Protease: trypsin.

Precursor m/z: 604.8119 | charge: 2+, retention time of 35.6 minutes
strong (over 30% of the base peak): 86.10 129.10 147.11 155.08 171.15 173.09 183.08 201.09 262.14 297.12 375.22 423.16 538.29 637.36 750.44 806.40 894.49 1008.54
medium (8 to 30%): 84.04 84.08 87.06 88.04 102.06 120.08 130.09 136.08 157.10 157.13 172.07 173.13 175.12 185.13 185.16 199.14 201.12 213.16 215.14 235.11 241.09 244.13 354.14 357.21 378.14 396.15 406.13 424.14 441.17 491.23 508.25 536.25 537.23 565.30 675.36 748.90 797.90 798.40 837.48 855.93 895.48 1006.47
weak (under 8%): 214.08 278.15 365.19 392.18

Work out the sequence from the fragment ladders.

The uncharged mass of the precursor at m/z 604.8119 (2+) is 1207.609 Da.

y series | from C-terminus | start H2O + H+ (19.018):
y1 147.11: +128.09 = K
y2 262.14: +115.03 = D
y3 375.22: +113.08 = L/I
y4 538.29: +163.07 = Y
y5 637.36: +99.07 = V
y6 750.44: +113.08 = L/I
y7 837.48: +87.04 = S
y8 894.49: +57.01 = G
y9 1008.54: +114.05 = N
Last y -> MH+ (whole peptide): 200.08 = a gap consistent with A + E

Sequence with mass gaps: [gap 200.08]NGSLVYLDK. Read L as L or I.

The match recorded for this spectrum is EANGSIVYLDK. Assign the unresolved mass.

200.08 Da is EA, whose residues add up to 200.080.
Total: 1207.608 Da calculated, 1207.609 Da from the precursor.

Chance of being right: 99%
What each peak is: 538.29 y4; 637.36 y5; 262.14 y2; 173.09 a2; 129.10 y1-H2O; 86.10 immonium L/I; 375.22 y3; 147.11 y1; 183.08 b2-H2O; 750.44 y6; 894.49 y8; 297.12 b3-H2O; 201.09 b2; 1008.54 y9; 354.14 b4-H2O; 837.48 y7; 84.08 immonium K-NH3; 102.06 a1; 87.06 immonium N; 136.08 immonium Y; 130.09 y1-NH3; 172.07 int. NG; 84.04 immonium E-H2O; 441.17 b5-H2O; 244.13 y2-H2O; 185.16 int. IV-CO; 357.21 y3-H2O; 201.12 int. SI; 213.16 int. IV; 173.13 int. SI-CO; 88.04 immonium D; 392.18 int. YLD